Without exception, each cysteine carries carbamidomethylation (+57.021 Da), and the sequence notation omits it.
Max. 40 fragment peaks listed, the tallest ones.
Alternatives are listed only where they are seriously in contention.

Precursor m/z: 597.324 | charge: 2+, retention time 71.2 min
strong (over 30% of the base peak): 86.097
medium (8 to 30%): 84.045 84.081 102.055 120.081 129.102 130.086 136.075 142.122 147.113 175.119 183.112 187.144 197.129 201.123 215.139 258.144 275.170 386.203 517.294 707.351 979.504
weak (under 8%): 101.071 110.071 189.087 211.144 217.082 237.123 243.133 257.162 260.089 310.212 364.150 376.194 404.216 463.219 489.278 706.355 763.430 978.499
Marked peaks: y1 +K 147.11; y2 +Q 275.17; y3 +E 404.22; y4 +L 517.29; y6 +FV 763.43; y8 +TD 979.50; b2 +IT 215.14; y1-18 129.10; y1-17 130.09; y2-18 257.16; y2-17 258.14; y3-18 386.20; b2-18 197.13; a2 187.14; internal TD-28 189.09; internal TD 217.08; internal LE 243.13; internal TDF 364.15; internal TDFV 463.22; Imm-E-18 84.05; Imm-K-17 84.08; Imm-L/I 86.10; Imm-Q 101.07; Imm-E 102.06; Imm-F 120.08
Top candidate: ITTDFVLEQK (confident)
Precursor neutral mass: 1192.633 Da

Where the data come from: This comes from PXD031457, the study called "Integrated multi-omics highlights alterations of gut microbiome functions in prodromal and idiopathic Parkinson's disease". Sample conditions: organism: human gut metagenome; material: feces. The protein sample was treated with trypsin for digestion. Spectra were acquired on Q Exactive HF.